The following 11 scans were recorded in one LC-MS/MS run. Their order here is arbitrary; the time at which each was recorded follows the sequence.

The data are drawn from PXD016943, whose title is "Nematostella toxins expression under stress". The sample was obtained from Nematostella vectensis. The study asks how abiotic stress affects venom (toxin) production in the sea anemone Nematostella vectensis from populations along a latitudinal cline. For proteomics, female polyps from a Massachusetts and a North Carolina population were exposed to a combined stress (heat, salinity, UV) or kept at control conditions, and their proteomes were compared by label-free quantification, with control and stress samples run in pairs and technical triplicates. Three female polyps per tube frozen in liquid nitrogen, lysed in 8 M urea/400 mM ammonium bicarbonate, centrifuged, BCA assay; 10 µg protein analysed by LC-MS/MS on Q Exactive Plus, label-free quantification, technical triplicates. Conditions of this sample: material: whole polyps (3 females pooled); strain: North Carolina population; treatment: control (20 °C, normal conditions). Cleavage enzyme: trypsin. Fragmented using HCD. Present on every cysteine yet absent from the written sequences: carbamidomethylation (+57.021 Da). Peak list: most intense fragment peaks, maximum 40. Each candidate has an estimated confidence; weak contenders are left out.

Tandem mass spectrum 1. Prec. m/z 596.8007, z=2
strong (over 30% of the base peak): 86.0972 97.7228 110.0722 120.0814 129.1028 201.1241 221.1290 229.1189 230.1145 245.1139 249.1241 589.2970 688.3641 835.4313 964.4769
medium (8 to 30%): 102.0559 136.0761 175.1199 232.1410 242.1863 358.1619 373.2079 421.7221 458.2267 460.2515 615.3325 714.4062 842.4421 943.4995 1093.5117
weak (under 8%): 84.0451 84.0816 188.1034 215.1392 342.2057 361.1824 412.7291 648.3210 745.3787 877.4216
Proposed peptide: VEEFVEVEGR
Probability: 99%
Next best: n/a
What each peak is: 84.0451 (Imm-E-H2O), 102.0559 (Imm-E), 120.0814 (Imm-F), 175.1199 (y1), 201.1241 (a2), 229.1189 (b2), 232.1410 (y2), 358.1619 (b3), 361.1824 (y3), 460.2515 (y4), 589.2970 (y5), 688.3641 (y6), 835.4313 (y7), 964.4769 (y8), 1093.5117 (y9)
Eluted at 70.3 min

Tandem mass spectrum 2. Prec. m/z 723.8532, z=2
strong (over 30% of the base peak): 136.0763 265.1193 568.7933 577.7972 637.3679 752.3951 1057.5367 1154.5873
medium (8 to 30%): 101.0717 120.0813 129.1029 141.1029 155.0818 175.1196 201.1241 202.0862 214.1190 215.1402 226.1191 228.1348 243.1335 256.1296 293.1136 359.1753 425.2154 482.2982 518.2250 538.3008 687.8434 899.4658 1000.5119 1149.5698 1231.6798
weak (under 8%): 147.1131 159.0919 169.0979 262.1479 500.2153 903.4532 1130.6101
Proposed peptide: YEPGTFDVIYSR
Probability: 99%
Next best: n/a
What each peak is: 120.0813 (Imm-F), 136.0763 (Imm-Y), 155.0818 (internal PG), 175.1196 (y1), 256.1296 (internal PGT), 265.1193 (a2), 293.1136 (b2), 425.2154 (y3), 518.2250 (internal PGTFD), 538.3008 (y4), 568.7933 (y10-H2O++), 577.7972 (y10++), 637.3679 (y5), 752.3951 (y6), 899.4658 (y7), 1000.5119 (y8), 1057.5367 (y9), 1154.5873 (y10)
Eluted at 95.3 min

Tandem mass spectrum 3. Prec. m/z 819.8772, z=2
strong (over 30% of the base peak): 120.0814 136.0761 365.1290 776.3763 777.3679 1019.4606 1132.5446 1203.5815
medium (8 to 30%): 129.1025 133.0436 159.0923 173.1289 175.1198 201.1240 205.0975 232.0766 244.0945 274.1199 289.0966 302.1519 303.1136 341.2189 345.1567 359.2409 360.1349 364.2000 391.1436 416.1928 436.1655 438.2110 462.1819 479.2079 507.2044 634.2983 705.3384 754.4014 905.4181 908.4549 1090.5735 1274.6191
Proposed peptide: FGCAAINEAACDLAR
Probability: 99%
Next best: n/a
What each peak is: 120.0814 (Imm-F), 133.0436 (Imm-C(cam)), 175.1198 (y1), 205.0975 (b2), 232.0766 (internal CA), 244.0945 (internal NE), 289.0966 (internal GCA), 303.1136 (internal CAA), 359.2409 (y3), 360.1349 (internal GCAA), 365.1290 (b3), 436.1655 (b4), 479.2079 (a5), 507.2044 (b5), 634.2983 (y5), 705.3384 (y6), 776.3763 (y7), 905.4181 (y8), 1019.4606 (y9), 1132.5446 (y10), 1203.5815 (y11), 1274.6191 (y12)
Eluted at 94.1 min

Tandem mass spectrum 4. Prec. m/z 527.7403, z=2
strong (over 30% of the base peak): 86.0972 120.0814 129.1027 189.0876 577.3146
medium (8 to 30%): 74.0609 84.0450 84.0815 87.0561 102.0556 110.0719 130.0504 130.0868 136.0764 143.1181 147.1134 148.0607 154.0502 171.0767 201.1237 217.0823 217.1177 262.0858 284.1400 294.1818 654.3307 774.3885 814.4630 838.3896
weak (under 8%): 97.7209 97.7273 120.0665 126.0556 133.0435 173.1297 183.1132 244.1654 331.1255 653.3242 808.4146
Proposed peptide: SENM[Oxidation]PWFK
Probability: 99%
Next best: n/a
What each peak is: 84.0450 (Imm-E-H2O), 84.0815 (Imm-K-NH3), 87.0561 (Imm-N), 102.0556 (Imm-E), 120.0814 (Imm-F), 129.1027 (y1-H2O), 130.0868 (y1-NH3), 147.1134 (y1), 189.0876 (a2), 217.0823 (b2), 294.1818 (y2), 331.1255 (b3), 577.3146 (y4), 838.3896 (y6)
Eluted at 64.3 min

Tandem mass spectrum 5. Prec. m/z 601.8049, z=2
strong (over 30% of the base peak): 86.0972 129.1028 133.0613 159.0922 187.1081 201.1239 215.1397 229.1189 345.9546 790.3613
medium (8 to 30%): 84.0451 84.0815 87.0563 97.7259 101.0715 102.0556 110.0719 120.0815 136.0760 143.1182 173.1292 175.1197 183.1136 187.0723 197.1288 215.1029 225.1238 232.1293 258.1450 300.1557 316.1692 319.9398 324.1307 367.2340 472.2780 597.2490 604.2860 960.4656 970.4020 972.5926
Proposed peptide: ELGIWYEHR
Probability: 99%
Next best: n/a
What each peak is: 84.0451 (Imm-E-H2O), 86.0972 (Imm-L/I), 102.0556 (a1), 110.0719 (Imm-H), 136.0760 (Imm-Y), 159.0922 (Imm-W), 175.1197 (y1), 215.1397 (a2), 225.1238 (b2-H2O), 300.1557 (b3), 604.2860 (y4), 790.3613 (y5), 960.4656 (y7)
Eluted at 73.8 min

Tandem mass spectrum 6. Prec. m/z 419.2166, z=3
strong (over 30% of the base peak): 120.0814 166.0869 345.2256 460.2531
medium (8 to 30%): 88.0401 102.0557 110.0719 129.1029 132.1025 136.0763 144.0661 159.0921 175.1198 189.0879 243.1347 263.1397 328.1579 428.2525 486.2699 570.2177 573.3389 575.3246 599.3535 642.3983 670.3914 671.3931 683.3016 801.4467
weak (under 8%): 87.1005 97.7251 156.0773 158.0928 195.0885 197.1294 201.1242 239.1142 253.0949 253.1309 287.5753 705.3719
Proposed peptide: DTTHDLLDGLR
Probability: 99%
Next best: n/a
What each peak is: 88.0401 (a1), 110.0719 (Imm-H), 158.0928 (y1-NH3), 175.1198 (y1), 189.0879 (a2), 345.2256 (y3), 460.2531 (y4), 570.2177 (b5), 573.3389 (y5), 683.3016 (b6), 801.4467 (y7)
Eluted at 88.0 min

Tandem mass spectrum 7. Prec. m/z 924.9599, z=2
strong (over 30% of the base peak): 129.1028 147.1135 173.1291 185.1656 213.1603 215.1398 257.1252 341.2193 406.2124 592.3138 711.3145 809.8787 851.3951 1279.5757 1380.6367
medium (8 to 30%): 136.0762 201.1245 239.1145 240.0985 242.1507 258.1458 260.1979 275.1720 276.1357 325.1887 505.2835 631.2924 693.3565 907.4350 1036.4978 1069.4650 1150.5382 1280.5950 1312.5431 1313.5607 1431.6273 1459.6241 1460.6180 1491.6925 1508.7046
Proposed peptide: VIQQTENDDLTSVMQK
Probability: 99%
Next best: n/a
What each peak is: 129.1028 (y1-H2O), 147.1135 (y1), 185.1656 (a2), 213.1603 (b2), 215.1398 (internal LT), 242.1507 (internal IQ), 257.1252 (internal QQ), 258.1458 (y2-NH3), 275.1720 (y2), 341.2193 (b3), 406.2124 (y3), 505.2835 (y4), 592.3138 (y5), 631.2924 (y11-H2O++), 693.3565 (y6), 809.8787 (y14-H2O++), 1036.4978 (y9), 1150.5382 (y10), 1279.5757 (y11), 1380.6367 (y12), 1508.7046 (y13)
Eluted at 79.1 min

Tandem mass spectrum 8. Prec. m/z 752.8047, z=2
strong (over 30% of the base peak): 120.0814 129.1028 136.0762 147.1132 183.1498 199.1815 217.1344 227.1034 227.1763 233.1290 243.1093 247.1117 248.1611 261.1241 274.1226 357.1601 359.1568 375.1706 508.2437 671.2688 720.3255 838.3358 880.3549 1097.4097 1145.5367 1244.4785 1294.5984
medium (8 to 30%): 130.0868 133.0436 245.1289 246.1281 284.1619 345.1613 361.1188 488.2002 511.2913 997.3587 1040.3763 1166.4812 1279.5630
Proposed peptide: YPFGCCPDMETK
Probability: 99%
Next best: n/a
What each peak is: 120.0814 (Imm-F), 129.1028 (y1-H2O), 130.0868 (y1-NH3), 133.0436 (Imm-C(cam)), 136.0762 (Imm-Y), 147.1132 (y1), 217.1344 (internal PF-CO), 233.1290 (a2), 245.1289 (internal PF), 248.1611 (y2), 261.1241 (b2), 508.2437 (y4), 671.2688 (y11++), 720.3255 (y6), 880.3549 (y7), 997.3587 (b8), 1097.4097 (y9), 1244.4785 (y10)
Eluted at 76.2 min

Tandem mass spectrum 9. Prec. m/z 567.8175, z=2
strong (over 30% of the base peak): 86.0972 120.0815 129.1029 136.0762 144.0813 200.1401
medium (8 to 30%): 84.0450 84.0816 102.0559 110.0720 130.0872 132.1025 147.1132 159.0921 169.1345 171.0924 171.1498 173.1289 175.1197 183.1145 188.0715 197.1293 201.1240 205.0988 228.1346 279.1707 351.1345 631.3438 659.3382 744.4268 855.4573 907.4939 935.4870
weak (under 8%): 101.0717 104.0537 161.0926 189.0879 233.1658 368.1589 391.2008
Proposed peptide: NLYLVEVER
Probability: 95%
Next best: n/a
What each peak is: 84.0450 (Imm-E-H2O), 86.0972 (Imm-L/I), 102.0559 (Imm-E), 136.0762 (Imm-Y), 175.1197 (y1), 200.1401 (a2), 228.1346 (b2), 391.2008 (b3), 631.3438 (y5), 744.4268 (y6), 907.4939 (y7)
Eluted at 85.7 min

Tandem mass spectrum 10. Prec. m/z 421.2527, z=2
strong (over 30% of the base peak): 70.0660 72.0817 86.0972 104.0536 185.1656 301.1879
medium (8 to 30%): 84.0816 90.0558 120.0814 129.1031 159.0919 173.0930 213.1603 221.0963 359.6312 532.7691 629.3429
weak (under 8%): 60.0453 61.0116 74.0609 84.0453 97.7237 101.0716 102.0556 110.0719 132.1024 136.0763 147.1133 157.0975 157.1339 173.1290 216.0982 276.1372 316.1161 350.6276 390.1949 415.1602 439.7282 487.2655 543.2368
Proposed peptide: VIAAWPGK
Probability: 95%
Next best: n/a
What each peak is: 70.0660 (Imm-P), 72.0817 (Imm-V), 84.0816 (Imm-K-NH3), 86.0972 (Imm-L/I), 129.1031 (y1-H2O), 147.1133 (y1), 159.0919 (Imm-W), 185.1656 (a2), 213.1603 (b2), 301.1879 (y3), 487.2655 (y4), 629.3429 (y6)
Eluted at 61.3 min

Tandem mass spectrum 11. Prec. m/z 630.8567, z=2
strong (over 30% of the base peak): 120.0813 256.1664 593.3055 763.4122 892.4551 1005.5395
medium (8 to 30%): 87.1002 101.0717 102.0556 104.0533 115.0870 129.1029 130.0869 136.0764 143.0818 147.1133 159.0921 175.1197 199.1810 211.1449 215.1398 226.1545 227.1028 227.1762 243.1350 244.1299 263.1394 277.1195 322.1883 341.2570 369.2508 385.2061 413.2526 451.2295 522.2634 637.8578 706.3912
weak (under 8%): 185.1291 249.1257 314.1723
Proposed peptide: AAILEGLAAEFR
Probability: 99%
Next best: n/a
What each peak is: 102.0556 (Imm-E), 115.0870 (a2), 120.0813 (Imm-F), 143.0818 (b2), 175.1197 (y1), 185.1291 (internal AI), 199.1810 (internal IL-CO), 215.1398 (internal LE-CO), 227.1762 (internal IL), 243.1350 (internal LE), 249.1257 (internal EF-CO), 256.1664 (b3), 277.1195 (internal EF), 322.1883 (y2), 341.2570 (a4), 369.2508 (b4), 385.2061 (internal LAAE), 451.2295 (y3), 522.2634 (y4), 593.3055 (y5), 706.3912 (y6), 763.4122 (y7), 892.4551 (y8), 1005.5395 (y9)
Eluted at 115.5 min